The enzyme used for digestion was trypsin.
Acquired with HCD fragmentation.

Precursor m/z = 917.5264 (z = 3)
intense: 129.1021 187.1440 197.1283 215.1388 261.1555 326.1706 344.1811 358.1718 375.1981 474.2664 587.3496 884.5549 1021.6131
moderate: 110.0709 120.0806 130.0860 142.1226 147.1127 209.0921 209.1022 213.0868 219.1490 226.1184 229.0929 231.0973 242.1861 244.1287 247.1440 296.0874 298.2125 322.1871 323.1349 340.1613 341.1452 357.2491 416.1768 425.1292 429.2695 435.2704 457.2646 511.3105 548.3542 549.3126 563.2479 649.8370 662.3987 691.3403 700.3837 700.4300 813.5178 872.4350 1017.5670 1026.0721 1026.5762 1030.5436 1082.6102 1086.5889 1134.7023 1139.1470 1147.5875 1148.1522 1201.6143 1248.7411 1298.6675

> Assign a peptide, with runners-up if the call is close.
ITEIKDGDFKNLKNLHALILVNNK - 99%

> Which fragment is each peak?
| m/z | ion |
|---|---|
| 110.07 | immonium H |
| 120.08 | immonium F |
| 129.10 | y1-18 |
| 130.09 | y1-17 |
| 147.11 | y1 |
| 187.14 | a2 |
| 197.13 | b2-18 |
| 209.10 | int(HA) |
| 213.09 | int(TE-18) |
| 215.14 | b2 |
| 229.09 | int(NN) |
| 231.10 | int(TE) |
| 242.19 | int(IK) |
| 244.13 | y2-17 |
| 261.16 | y2 |
| 298.21 | int(ALI) |
| 322.19 | int(LHA) |
| 326.17 | b3-18 |
| 344.18 | b3 |
| 358.17 | y3-17 |
| 375.20 | y3 |
| 416.18 | int(KDGD) |
| 429.27 | a4 |
| 435.27 | int(LHAL) |
| 457.26 | b4 |
| 474.27 | y4 |
| 511.31 | y9^2 |
| 587.35 | y5 |
| 700.38 | b6 |
| 700.43 | y6 |
| 813.52 | y7 |
| 872.44 | b8 |
| 884.55 | y8 |
| 1021.61 | y9 |
| 1026.07 | b18^2 |
| 1026.58 | b18^2 M+1 |
| 1082.61 | b19^2 |
| 1134.70 | y10 |
| 1139.15 | b20^2 |
| 1147.59 | b10 |
| 1248.74 | y11 |

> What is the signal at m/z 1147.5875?
The peak at m/z 1147.5875 comes from b10, that is, the first 10 residues (ITEIKDGDFK), charge 1+.